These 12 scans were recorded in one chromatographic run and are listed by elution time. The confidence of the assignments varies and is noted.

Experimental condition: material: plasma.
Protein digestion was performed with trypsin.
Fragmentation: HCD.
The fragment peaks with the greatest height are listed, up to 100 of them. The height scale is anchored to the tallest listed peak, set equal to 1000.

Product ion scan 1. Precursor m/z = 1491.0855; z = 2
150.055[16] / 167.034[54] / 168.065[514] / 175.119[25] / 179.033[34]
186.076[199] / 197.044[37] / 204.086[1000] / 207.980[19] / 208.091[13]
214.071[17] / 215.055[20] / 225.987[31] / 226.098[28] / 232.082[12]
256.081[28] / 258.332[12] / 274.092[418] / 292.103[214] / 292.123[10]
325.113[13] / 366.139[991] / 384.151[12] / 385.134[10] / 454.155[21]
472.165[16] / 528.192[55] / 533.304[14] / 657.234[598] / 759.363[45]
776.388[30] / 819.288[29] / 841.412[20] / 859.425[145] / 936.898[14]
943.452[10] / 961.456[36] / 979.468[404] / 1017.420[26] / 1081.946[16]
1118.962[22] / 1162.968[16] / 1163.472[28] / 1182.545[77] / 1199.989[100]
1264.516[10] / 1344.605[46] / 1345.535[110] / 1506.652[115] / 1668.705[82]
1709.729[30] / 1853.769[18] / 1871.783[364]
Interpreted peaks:
ion	m/z
HexNAc-2H2O oxonium	168.065
y1	175.119
HexNAc-H2O oxonium	186.076
HexNAc oxonium	204.086
NeuAc-H2O oxonium	274.092
NeuAc oxonium	292.103
HexHexNAc oxonium	366.139
b4-H2O	384.151
b4-NH3	385.134
Hex2HexNAc oxonium	528.192
y5	533.304
HexHexNAcNeuAc oxonium	657.234
Y0	776.388
Y1	979.468
Y2	1182.545
Y3	1344.605
Y4	1506.652
Y5	1668.705
Sequence: EN[+2204.7724]GTISR
Confidence in the match: fairly confident
Theoretical neutral mass: 2980.1549 Da; Matched intensity: 77%; Observed mass: 2980.156 Da; Residues the ladder does not order: E1-N2, G3-S6

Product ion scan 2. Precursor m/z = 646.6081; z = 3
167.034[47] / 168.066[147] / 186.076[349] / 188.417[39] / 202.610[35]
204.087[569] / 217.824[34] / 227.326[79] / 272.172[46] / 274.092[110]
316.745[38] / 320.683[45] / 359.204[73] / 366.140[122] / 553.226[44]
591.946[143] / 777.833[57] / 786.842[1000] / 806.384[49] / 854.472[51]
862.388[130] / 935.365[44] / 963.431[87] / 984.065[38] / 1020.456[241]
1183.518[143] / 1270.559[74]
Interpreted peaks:
ion	m/z
HexNAc-2H2O oxonium	168.066
HexNAc-H2O oxonium	186.076
HexNAc oxonium	204.087
y2	272.172
y3	359.204
HexHexNAc oxonium	366.140
b6	553.226
Y0++	786.842
y8	862.388
y9	963.431
y10	1020.456
y11	1183.518
y12	1270.559
Sequence: GGSTSYGTGSETESPR with O-linked sugar of composition HexNAc1Hex1 (+365.132 Da) (unlocalised)
Confidence in the match: fairly confident
Observed mass: 1936.802 Da

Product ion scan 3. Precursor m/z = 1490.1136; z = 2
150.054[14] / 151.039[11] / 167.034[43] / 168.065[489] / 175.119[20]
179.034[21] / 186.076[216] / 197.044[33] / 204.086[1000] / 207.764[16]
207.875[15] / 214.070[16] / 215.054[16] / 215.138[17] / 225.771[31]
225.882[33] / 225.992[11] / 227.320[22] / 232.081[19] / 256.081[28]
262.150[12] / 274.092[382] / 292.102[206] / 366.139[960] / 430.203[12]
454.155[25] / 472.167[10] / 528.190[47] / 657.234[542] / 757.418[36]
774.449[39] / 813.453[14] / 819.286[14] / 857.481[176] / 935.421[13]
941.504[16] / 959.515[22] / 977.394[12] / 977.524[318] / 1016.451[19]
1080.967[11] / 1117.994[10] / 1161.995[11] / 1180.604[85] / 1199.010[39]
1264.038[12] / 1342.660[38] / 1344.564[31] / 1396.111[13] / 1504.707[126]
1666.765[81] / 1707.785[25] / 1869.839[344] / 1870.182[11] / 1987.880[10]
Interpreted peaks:
ion	m/z
HexNAc-2H2O oxonium	168.065
y1	175.119
HexNAc-H2O oxonium	186.076
HexNAc oxonium	204.086
b2	215.138
y2	262.150
NeuAc-H2O oxonium	274.092
NeuAc oxonium	292.102
HexHexNAc oxonium	366.139
y4-NH3	430.203
Hex2HexNAc oxonium	528.190
HexHexNAcNeuAc oxonium	657.234
Y0	774.449
Y1	977.524
Y2	1180.604
Y3	1342.660
Y4	1504.707
Y5	1666.765
Sequence: TLLN[+2204.7724]ASR
Confidence in the match: fairly confident
Theoretical neutral mass: 2978.2120 Da; Matched intensity: 79%; Observed mass: 2978.213 Da; Residues the ladder does not order: T1-L2, L3-A5

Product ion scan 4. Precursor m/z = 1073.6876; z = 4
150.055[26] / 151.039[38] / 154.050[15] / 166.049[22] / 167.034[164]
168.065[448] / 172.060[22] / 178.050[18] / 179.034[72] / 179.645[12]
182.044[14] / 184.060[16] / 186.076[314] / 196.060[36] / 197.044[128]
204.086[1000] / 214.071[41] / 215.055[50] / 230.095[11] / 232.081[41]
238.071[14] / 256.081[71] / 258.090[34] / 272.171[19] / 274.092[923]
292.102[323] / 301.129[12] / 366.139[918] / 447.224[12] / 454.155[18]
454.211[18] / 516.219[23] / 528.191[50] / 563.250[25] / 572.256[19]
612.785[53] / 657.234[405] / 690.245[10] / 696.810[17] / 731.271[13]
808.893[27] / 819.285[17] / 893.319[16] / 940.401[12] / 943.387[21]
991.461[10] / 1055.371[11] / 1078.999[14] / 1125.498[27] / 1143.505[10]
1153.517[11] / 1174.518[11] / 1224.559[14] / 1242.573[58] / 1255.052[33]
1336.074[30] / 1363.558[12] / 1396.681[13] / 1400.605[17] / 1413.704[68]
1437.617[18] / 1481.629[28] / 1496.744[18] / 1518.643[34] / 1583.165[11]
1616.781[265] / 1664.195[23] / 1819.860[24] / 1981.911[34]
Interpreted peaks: nothing assigned
Sequence: not identified
Observed mass: 4290.721 Da

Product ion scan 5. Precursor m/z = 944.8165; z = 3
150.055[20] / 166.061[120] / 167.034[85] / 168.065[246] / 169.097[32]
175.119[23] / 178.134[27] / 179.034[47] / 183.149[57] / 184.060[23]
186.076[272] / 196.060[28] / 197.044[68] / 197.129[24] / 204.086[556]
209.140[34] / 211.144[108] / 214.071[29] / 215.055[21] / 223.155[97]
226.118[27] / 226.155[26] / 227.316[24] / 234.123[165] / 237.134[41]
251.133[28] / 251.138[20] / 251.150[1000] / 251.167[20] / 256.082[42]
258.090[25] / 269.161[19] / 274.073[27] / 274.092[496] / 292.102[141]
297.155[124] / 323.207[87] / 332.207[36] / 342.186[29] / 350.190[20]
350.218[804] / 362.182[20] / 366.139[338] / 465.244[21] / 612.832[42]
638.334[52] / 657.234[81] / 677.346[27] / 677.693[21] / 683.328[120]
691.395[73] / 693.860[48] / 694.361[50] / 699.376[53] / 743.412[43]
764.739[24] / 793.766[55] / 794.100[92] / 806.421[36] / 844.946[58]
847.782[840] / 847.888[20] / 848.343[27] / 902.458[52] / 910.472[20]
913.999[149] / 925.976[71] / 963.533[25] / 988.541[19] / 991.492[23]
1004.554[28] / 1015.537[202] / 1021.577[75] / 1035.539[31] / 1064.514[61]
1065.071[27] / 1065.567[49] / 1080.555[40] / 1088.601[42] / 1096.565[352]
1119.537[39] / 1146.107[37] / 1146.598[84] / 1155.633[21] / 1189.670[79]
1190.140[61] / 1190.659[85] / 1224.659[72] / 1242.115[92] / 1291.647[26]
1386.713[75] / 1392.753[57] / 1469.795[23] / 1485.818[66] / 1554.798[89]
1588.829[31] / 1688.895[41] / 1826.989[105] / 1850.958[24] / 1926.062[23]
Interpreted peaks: nothing assigned
Sequence: no confident match
Observed mass: 2831.428 Da

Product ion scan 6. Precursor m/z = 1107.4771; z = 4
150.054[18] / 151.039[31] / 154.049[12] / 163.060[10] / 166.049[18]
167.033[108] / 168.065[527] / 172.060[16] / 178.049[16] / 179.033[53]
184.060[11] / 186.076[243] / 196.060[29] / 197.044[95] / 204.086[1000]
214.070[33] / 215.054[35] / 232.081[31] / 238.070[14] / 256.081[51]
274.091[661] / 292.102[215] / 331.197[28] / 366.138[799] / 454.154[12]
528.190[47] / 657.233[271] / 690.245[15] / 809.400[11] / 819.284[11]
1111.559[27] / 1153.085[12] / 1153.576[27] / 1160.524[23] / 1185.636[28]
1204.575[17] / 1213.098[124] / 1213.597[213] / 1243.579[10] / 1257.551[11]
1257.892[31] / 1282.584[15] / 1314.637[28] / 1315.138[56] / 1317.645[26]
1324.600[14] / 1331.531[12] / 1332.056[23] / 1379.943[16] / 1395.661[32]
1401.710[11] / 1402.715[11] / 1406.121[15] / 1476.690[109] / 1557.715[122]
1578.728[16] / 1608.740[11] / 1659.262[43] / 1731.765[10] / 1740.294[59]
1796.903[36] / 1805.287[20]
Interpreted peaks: nothing assigned
Sequence: no confident match
Observed mass: 4425.879 Da

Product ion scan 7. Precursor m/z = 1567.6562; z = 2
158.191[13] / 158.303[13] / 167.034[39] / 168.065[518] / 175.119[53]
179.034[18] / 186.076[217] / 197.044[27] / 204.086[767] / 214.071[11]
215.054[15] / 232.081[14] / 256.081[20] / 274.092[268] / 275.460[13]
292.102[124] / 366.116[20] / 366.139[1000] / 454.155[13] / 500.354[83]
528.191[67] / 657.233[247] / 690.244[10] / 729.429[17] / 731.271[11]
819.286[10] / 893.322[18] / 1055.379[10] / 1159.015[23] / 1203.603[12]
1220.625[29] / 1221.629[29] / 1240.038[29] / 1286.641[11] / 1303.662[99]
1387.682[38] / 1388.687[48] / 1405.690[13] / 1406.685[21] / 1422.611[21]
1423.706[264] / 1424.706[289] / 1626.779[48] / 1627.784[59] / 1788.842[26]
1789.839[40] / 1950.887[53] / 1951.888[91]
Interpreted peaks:
ion	m/z
HexNAc-2H2O oxonium	168.065
y1	175.119
HexNAc-H2O oxonium	186.076
HexNAc oxonium	204.086
NeuAc-H2O oxonium	274.092
NeuAc oxonium	292.102
HexHexNAc oxonium	366.139
y4	500.354
Hex2HexNAc oxonium	528.191
HexHexNAcNeuAc oxonium	657.233
y6	729.429
Y0	1220.625
Y0 isotope	1221.629
Y1	1423.706
Y1 isotope	1424.706
Y2	1626.779
Y2 isotope	1627.784
Y3	1788.842
Y3 isotope	1789.839
Y4	1950.887
Y4 isotope	1951.888
Sequence: N[+1913.6770]FTENDLLVR
Confidence in the match: fairly confident
Theoretical neutral mass: 3133.2967 Da; Matched intensity: 88%; Observed mass: 3133.298 Da; Residues the ladder does not order: N1-E4, N5-D6, L7-V9

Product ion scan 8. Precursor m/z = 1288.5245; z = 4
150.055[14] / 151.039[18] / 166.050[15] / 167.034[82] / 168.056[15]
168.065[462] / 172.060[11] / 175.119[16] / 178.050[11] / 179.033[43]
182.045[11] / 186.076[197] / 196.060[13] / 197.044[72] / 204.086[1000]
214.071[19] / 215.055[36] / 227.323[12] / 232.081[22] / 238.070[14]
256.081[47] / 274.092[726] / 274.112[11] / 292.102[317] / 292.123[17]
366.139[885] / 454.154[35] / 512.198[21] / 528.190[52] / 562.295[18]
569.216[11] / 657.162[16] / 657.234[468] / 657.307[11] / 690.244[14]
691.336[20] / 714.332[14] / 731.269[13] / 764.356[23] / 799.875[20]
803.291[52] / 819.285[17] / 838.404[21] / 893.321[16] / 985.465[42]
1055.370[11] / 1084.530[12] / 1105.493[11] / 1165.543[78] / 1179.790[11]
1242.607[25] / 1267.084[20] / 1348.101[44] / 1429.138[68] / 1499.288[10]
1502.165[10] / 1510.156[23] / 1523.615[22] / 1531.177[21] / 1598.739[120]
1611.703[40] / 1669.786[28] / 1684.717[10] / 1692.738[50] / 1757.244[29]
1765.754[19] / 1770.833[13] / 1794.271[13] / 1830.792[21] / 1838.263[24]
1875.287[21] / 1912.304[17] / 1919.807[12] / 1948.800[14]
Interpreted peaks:
ion	m/z
HexNAc-2H2O oxonium	168.065
y1	175.119
HexNAc-H2O oxonium	186.076
HexNAc oxonium	204.086
NeuAc-H2O oxonium	274.092
NeuAc oxonium	292.102
HexHexNAc oxonium	366.139
HexHexNAcFuc oxonium	512.198
Hex2HexNAc oxonium	528.190
y5	562.295
HexHexNAcNeuAc oxonium	657.234
y6	691.336
y13-NH3++	714.332
y15++	799.875
y7	838.404
y8	985.465
y9	1084.530
Y1++	1165.543
y11	1242.607
Y2++	1267.084
Y3++	1348.101
Y4++	1429.138
Y5++	1510.156
y15	1598.739
y16	1669.786
y17	1770.833
Sequence: ENLTAPGSDSAVFFEQGTTR with an N-glycan of about 3024 Da, composition not settled
Confidence in the match: fairly confident
Observed mass: 5150.069 Da

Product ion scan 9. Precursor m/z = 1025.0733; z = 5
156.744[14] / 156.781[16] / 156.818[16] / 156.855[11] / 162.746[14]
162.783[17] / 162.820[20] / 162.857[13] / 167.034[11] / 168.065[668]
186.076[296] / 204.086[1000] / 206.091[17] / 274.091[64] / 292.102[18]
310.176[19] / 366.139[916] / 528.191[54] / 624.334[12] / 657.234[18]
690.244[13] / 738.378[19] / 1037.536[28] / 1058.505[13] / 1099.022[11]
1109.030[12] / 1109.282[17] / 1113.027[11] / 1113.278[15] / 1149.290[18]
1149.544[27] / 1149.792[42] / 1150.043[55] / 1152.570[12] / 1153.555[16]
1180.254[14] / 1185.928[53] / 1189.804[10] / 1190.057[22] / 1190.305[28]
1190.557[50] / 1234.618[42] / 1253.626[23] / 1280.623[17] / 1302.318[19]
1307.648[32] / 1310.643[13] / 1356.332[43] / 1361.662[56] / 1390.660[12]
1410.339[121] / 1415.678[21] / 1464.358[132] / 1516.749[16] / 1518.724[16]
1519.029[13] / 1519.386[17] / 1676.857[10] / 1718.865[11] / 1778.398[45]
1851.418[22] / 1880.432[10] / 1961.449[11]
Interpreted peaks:
ion	m/z
HexNAc-2H2O oxonium	168.065
HexNAc-H2O oxonium	186.076
HexNAc oxonium	204.086
y2	310.176
HexHexNAc oxonium	366.139
Hex2HexNAc oxonium	528.191
y5	624.334
y6	738.378
y8	1037.536
y9	1152.570
Y1+++	1185.928
Y1+Fuc+++	1234.618
Y2+++	1253.626
y10	1280.623
Y3+++	1307.648
Y4+++	1361.662
Y5+++	1415.678
y12	1516.749
Y0++	1676.857
Y1++	1778.398
Y1+Fuc++	1851.418
Sequence: EEQFNSTFRVVSVLTVVHQDWLNGKEYK carrying about 1769 Da of N-glycan of unsettled composition
Confidence in the match: fairly confident
Observed mass: 5120.330 Da

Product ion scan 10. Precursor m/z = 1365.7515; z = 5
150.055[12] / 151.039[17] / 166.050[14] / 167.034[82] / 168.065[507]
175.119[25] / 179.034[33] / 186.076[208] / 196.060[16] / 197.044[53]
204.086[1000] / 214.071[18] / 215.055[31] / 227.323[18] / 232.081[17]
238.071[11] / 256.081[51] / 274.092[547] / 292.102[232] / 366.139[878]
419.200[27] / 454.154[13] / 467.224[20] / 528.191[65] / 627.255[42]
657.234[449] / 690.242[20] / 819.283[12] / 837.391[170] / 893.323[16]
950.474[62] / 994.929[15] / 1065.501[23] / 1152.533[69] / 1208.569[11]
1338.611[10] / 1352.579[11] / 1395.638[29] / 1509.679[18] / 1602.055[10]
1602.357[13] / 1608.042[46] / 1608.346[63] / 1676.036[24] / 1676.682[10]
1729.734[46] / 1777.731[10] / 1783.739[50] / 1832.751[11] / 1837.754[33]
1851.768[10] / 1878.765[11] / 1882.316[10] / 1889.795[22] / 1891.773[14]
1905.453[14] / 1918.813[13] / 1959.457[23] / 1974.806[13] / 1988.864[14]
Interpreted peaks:
ion	m/z
HexNAc-2H2O oxonium	168.065
y1	175.119
HexNAc-H2O oxonium	186.076
HexNAc oxonium	204.086
NeuAc-H2O oxonium	274.092
NeuAc oxonium	292.102
HexHexNAc oxonium	366.139
y6++	419.200
y3	467.224
Hex2HexNAc oxonium	528.191
y4	627.255
HexHexNAcNeuAc oxonium	657.234
y6	837.391
y7	950.474
y16++	994.929
y8	1065.501
y9	1152.533
y10	1338.611
y11	1395.638
y12	1509.679
b32++	1777.731
Y4+++	1783.739
Y5+++	1837.754
y15	1889.795
b34++	1891.773
y16	1988.864
Sequence: LN[+2204.7724]DTLDYEC[+57.0215]HDGYESNTGSTTGSIVC[+57.0215]GYNGWSDLPIC[+57.0215]YER as its M+1 isotope
Confidence in the match: fairly confident
Theoretical neutral mass: 6822.6996 Da; Matched intensity: 85%; Observed mass: 6823.721 Da (M+1 peak); Residues the ladder does not order: L1-I24, C26-Y28, P35-I36, Y38-E39

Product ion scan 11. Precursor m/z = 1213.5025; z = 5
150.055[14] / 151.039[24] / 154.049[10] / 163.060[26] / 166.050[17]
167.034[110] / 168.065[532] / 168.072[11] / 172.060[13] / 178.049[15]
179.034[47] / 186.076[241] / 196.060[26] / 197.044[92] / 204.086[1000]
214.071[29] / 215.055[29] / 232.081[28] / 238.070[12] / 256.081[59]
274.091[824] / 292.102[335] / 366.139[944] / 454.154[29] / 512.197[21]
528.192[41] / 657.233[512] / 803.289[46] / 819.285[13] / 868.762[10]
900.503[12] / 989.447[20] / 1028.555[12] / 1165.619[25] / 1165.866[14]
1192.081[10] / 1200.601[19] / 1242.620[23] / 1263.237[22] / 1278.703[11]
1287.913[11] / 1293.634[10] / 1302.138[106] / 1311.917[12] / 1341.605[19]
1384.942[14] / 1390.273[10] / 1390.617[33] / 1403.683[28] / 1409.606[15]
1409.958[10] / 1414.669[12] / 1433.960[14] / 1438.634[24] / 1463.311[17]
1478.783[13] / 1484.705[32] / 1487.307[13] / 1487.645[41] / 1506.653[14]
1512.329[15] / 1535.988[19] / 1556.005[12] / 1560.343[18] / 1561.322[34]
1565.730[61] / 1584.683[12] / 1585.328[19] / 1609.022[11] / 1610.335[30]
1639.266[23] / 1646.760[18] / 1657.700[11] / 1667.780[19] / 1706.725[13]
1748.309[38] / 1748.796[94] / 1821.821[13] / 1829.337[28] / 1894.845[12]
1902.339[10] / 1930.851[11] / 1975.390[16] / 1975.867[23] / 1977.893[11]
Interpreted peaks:
ion	m/z
HexNAc-2H2O oxonium	168.065
HexNAc-H2O oxonium	186.076
HexNAc oxonium	204.086
NeuAc-H2O oxonium	274.091
NeuAc oxonium	292.102
HexHexNAc oxonium	366.139
HexHexNAcFuc oxonium	512.197
Hex2HexNAc oxonium	528.192
HexHexNAcNeuAc oxonium	657.233
y7	900.503
y8	1028.555
y9	1165.619
Y0++	1200.601
y10	1278.703
Y1++	1302.138
Y2++	1403.683
y12	1478.783
Y3++	1484.705
Y4++	1565.730
Y5++	1646.760
Sequence: FN[+3663.2856]LTETSEAEIHQSFQHLLR
Confidence in the match: fairly confident
Theoretical neutral mass: 6062.4726 Da; Matched intensity: 76%; Observed mass: 6062.476 Da; Residues the ladder does not order: F1-E8, A9-E10, S14-R20

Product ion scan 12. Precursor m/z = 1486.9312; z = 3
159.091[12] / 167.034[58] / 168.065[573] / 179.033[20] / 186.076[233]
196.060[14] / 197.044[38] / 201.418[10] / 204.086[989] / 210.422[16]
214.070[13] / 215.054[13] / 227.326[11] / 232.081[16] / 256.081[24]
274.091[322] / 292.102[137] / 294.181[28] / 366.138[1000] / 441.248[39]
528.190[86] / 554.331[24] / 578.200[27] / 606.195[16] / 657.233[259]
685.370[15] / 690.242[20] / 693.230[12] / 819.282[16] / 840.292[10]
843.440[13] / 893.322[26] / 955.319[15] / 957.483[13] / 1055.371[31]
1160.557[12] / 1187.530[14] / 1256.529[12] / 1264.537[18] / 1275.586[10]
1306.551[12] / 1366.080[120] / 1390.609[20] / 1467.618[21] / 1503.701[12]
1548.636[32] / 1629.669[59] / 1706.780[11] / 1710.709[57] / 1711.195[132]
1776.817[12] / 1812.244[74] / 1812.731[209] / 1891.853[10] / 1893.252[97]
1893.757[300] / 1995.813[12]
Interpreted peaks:
ion	m/z
Imm-W	159.091
HexNAc-2H2O oxonium	168.065
HexNAc-H2O oxonium	186.076
HexNAc oxonium	204.086
y2	294.181
HexHexNAc oxonium	366.138
y3	441.248
Hex2HexNAc oxonium	528.190
y4	554.331
a5	578.200
b5	606.195
y5	685.370
b6	693.230
b7	840.292
y7	843.440
b8	955.319
y8	957.483
y10	1187.530
Y0++	1264.537
Y1++	1366.080
Y2++	1467.618
Y3++	1548.636
Y4++	1629.669
Sequence: C[+57.0215]SDGWSFDATTLDDNGTMLFFK plus an N-glycan near 1931 Da; its composition is open
Confidence in the match: fairly confident
Observed mass: 4457.772 Da